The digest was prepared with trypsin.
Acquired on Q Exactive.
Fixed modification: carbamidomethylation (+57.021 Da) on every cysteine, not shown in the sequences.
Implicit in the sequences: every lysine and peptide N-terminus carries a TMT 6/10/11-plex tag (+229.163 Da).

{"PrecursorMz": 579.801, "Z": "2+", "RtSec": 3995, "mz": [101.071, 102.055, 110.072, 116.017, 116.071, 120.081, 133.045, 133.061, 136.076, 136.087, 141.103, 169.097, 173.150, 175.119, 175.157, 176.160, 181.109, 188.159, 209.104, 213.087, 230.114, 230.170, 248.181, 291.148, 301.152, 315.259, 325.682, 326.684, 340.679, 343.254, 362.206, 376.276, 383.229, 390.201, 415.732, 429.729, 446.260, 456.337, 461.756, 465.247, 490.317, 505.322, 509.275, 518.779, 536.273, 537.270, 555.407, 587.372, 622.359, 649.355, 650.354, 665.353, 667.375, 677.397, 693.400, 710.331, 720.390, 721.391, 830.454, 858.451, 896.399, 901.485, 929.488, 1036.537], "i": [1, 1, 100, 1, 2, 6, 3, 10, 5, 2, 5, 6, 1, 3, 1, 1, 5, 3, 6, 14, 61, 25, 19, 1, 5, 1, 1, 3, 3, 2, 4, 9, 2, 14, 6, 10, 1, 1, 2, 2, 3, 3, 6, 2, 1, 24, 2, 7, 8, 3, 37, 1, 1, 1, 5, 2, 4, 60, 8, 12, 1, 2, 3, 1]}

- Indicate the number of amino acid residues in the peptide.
  The peptide has 8 residues.

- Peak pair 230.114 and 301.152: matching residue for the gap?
  The gap is 71.038, which matches alanine (A), residue mass 71.037.

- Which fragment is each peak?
  110.072 imm(H); 120.081 imm(F); 133.045 imm(C(cam)); 133.061 y1; 141.103 internal AP-CO; 169.097 internal AP; 181.109 internal AH-CO; 209.104 internal AH; 213.087 y2-NH3; 230.114 y2; 230.170 cleaved tag; 301.152 y3; 362.206 a1; 390.201 b1; 429.729 b5^2+; 465.247 b6^2+; 509.275 a2; 537.270 b2; 622.359 a3; 650.354 b3; 693.400 a4; 721.391 b4; 830.454 a5; 858.451 b5; 929.488 b6

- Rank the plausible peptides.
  {"CFLAHAPN": 0.99}

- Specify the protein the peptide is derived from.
  Serotransferrin (TF, A0ABI7XZV6), residues 606 to 613.

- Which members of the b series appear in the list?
  b1, b2, b3, b4, b5 and b6.

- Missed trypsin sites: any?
  No missed sites.